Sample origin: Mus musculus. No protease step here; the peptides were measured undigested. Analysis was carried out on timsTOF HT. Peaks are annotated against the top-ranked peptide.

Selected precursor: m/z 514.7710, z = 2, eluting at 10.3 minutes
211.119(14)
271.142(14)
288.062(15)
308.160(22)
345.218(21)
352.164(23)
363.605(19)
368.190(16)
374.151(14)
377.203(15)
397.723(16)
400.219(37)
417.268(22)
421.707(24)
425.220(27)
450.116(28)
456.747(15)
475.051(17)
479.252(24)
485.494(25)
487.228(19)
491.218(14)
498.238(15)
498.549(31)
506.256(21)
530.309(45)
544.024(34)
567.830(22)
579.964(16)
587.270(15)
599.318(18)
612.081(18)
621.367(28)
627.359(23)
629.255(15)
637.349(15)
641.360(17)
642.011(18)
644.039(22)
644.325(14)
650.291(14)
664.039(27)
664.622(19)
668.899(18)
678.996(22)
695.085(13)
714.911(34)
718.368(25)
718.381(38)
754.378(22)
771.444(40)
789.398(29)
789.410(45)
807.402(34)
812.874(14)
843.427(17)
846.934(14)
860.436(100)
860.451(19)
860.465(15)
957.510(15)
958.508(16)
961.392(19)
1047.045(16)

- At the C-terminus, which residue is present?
  Arginine, written R.

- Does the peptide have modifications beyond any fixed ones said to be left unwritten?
  No, there is none to report.

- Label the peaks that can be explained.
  [(345.218, "y3"), (368.190, "b5"), (374.151, "internal AGMN"), (479.252, "y10++"), (506.256, "prec-NH3++"), (530.309, "y5"), (644.325, "y6-NH3"), (718.368, "y7"), (789.398, "y8"), (843.427, "y9-NH3"), (860.436, "y9"), (957.510, "y10"), (958.508, "y10 M+1")]

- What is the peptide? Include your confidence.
  APAAGMNAAVR - firm